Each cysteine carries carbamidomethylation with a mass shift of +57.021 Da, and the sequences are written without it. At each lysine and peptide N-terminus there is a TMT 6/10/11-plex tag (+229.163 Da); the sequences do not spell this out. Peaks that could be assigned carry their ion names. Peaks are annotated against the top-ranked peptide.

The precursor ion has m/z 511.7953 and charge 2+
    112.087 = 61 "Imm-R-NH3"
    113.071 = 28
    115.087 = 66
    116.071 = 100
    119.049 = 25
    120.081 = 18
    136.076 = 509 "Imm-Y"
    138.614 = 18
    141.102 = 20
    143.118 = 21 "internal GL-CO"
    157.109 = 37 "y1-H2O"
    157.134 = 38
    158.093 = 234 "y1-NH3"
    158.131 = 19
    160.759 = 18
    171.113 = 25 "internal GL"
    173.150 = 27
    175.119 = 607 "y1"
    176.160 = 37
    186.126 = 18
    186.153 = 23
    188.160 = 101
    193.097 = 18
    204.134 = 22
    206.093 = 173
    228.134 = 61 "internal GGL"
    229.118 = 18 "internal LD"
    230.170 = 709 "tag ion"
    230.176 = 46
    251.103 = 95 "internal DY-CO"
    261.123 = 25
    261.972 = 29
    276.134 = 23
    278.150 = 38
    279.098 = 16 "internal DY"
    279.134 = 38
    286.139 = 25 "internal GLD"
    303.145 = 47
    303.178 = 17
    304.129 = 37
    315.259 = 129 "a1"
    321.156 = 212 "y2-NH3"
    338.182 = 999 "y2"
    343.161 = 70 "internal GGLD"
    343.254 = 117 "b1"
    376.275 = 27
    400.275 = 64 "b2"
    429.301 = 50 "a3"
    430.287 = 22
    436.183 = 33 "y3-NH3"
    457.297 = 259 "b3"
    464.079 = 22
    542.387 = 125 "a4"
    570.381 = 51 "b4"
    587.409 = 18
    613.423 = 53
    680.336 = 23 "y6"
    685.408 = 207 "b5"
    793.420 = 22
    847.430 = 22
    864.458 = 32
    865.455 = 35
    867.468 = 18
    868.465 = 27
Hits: {"IGGLDYR": "98%"}
Chemical formula: C43[13C]4H76N11[15N]O13
Bonds covered: 6 of 6
Observed mass: 1021.576 Da
Specificity: one end was not made by the enzyme
Residues whose order the peaks leave open: none

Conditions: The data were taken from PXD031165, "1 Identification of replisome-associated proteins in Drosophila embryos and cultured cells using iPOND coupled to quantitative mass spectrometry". Sample organism: Drosophila melanogaster. The sample: material: whole embryos; time: 3-5 h after egg laying (post-MZT); extract: iPOND streptavidin pull-down of EdU-labelled nascent chromatin; multiplexed conditions: EdU pulse and thymidine chase replicates. The proteins were cleaved with trypsin. The peptide ions were fragmented by HCD.